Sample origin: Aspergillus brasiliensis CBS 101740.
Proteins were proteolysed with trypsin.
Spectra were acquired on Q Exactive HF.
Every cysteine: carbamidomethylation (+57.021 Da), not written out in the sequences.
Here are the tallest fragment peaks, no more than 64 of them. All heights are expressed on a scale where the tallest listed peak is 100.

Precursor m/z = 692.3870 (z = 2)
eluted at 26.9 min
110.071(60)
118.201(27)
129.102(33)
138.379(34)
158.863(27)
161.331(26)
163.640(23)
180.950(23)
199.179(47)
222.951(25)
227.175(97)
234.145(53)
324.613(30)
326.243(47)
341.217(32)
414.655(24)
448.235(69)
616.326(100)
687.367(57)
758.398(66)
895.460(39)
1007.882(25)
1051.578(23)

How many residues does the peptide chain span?
Peptide length = 13 residues.

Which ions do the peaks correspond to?
110.071 -> immonium H; 129.102 -> y1-H2O+; 199.179 -> a2+; 227.175 -> b2+; 234.145 -> y2+; 326.243 -> b3+; 448.235 -> y9++; 616.326 -> y6+; 687.367 -> y7+; 758.398 -> y8+; 895.460 -> y9+

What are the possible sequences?
* LLVYHAAPGEVSK (confidence 99%)

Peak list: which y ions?
y2, y6, y7, y8 and y9.

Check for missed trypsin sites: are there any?
No.

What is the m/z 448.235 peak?
m/z 448.235 is identified as y9++, representing the last 9 residues (HAAPGEVSK), charge 2+.

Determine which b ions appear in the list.
b2 and b3.